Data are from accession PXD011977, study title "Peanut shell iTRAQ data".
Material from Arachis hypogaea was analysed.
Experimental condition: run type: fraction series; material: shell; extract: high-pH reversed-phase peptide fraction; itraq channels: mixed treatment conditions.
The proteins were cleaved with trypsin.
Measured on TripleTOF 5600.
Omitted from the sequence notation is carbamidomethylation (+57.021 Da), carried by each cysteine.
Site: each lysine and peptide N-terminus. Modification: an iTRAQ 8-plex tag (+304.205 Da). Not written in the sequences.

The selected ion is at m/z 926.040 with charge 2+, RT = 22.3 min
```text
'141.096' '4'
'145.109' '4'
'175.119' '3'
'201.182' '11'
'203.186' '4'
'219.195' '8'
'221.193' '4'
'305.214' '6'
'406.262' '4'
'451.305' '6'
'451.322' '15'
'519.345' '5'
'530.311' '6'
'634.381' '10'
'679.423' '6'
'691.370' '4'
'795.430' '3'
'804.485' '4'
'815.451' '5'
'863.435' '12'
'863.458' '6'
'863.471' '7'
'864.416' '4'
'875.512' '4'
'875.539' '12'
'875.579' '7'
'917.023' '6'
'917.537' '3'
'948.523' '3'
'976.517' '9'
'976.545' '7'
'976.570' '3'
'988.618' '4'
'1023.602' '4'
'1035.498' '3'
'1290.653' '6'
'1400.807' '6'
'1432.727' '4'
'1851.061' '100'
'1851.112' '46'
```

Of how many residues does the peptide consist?
11 amino acid residues.

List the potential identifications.
TIDNDIPVIDK [99%]

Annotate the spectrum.
ion	m/z
b1	406.262
y1	451.322
b2	519.345
b3	634.381
y3	679.423
b5	863.435
y5	875.539
prec-H2O²⁺	917.023
prec-NH3²⁺	917.537
a6	948.523
b6	976.517
y6	988.618
prec	1851.061

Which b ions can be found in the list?
b1, b2, b3, b5 and b6.